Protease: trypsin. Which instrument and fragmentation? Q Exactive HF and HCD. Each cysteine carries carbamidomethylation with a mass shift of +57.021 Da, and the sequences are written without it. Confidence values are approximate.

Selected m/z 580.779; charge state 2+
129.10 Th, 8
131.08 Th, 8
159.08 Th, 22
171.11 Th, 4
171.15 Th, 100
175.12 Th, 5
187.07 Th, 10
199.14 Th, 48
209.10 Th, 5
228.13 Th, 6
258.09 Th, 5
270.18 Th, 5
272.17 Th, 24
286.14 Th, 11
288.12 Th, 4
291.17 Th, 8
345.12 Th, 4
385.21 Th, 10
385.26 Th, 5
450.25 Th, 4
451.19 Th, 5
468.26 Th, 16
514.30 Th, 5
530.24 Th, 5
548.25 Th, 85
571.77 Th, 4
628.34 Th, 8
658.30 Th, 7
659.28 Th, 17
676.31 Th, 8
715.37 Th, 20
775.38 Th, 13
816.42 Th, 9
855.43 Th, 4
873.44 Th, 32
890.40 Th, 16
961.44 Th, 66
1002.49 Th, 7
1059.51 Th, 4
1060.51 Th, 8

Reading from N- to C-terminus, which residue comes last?
It is arginine (R).

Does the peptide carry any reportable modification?
No modifications to list.

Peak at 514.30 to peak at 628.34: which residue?
Here the gap is 114.04, a match for asparagine (N) with its residue mass of 114.04.

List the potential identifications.
TGEGTSNEIPR [99%]

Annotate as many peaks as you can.
131.08 = a(2) | 159.08 = b(2) | 175.12 = y(1) | 272.17 = y(2) | 288.12 = b(3) | 385.26 = y(3) | 514.30 = y(4) | 571.77 = p-H2O++ | 628.34 = y(5) | 715.37 = y(6) | 816.42 = y(7) | 855.43 = y(8)-H2O | 873.44 = y(8) | 1002.49 = y(9) | 1059.51 = y(10)

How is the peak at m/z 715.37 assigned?
m/z 715.37 corresponds to y(6), i.e. the last 6 residues (SNEIPR), charge 1+.